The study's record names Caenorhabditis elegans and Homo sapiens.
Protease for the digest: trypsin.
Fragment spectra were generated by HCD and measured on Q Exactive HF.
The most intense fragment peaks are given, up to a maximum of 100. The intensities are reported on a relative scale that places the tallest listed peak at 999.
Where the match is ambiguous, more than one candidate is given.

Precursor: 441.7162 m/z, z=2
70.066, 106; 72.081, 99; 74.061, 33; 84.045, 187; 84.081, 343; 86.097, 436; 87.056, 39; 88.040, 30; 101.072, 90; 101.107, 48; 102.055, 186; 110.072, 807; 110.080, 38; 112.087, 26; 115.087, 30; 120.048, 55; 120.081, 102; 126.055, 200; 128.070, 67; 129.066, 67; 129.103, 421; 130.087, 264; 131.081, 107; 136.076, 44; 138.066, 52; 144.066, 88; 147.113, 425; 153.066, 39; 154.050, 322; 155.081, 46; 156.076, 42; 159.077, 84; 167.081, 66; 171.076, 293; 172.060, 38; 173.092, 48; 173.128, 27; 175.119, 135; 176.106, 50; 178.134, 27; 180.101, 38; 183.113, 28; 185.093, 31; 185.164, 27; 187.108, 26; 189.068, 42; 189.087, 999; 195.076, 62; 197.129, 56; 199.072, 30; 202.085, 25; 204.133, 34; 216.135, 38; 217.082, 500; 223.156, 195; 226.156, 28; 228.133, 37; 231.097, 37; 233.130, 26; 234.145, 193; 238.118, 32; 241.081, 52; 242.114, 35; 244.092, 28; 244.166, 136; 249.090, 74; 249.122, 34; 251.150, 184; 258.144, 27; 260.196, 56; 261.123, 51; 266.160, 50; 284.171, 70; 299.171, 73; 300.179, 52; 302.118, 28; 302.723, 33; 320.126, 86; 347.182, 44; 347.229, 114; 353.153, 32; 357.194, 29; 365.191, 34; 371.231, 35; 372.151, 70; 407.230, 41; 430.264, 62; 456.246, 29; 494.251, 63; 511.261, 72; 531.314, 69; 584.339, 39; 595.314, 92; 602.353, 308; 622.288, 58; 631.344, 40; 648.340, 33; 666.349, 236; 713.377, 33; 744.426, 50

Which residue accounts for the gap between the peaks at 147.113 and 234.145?
Between the peaks lies a gap of 87.032, matching serine (S), for which the residue mass is 87.032.

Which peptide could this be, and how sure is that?
SEATM(+15.99)LSK 98%

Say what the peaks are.
147.113 is y1, 234.145 is y2, 347.229 is y3, 595.314 is y5, 666.349 is y6, 217.082 is b2, 129.103 is y1-H2O, 130.087 is y1-NH3, 216.135 is y2-H2O, 430.264 is y4-CH4SO, 531.314 is y5-CH4SO, 602.353 is y6-CH4SO, 648.340 is y6-H2O, 199.072 is b2-H2O, 189.087 is a2, 302.118 is int. ATM(+15.99)-H2O, 320.126 is int. ATM(+15.99), 74.061 is imm(T), 84.045 is imm(E-H2O), 84.081 is imm(K-NH3), 86.097 is imm(L/I), 101.107 is imm(K), 102.055 is imm(E)

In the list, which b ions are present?
b2.